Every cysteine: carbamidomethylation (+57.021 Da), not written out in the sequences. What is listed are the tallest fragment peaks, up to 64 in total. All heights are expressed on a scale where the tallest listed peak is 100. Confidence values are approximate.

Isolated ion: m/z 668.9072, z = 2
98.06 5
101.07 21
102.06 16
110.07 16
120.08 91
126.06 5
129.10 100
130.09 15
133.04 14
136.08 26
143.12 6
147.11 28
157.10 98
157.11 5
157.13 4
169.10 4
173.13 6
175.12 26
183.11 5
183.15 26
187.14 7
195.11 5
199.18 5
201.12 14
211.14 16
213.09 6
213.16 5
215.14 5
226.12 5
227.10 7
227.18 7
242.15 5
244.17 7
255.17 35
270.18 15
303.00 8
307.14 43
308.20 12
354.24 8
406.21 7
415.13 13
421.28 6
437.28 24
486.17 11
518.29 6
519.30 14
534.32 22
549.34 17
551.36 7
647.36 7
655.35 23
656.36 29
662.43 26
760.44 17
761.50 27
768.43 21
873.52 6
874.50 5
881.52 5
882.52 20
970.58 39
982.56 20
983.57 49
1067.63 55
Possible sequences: {"(carb)-LLPPLLQIVCK": "99%"}
Chemical formula: C62H109N15O15S
Intensity explained: 47%
Bonds covered: 10 of 10
Protein match: Importin-4 (IPO4, Q8TEX9)
Protein positions: 391-401
Species: Homo sapiens
Neutral mass: 1335.800 Da
Order not shown by the fragments: none
Assigned peaks: 101.07 (Imm-Q) | 129.10 (a_1) | 130.09 (y_1-17) | 133.04 (Imm-C(cam)) | 147.11 (y_1) | 157.10 (b_1) | 270.18 (b_2) | 307.14 (y_2) | 308.20 (internal LPP) | 406.21 (y_3) | 421.28 (internal LPPL) | 519.30 (y_4) | 534.32 (y_9^2+) | 549.34 (internal PPLLQ) | 647.36 (y_5) | 662.43 (internal PPLLQI) | 760.44 (y_6) | 873.52 (y_7) | 970.58 (y_8) | 1067.63 (y_9)

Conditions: Derived from Homo sapiens. Experimental condition: material: cell line; strain: COV318. Digested with trypsin. These are HCD spectra.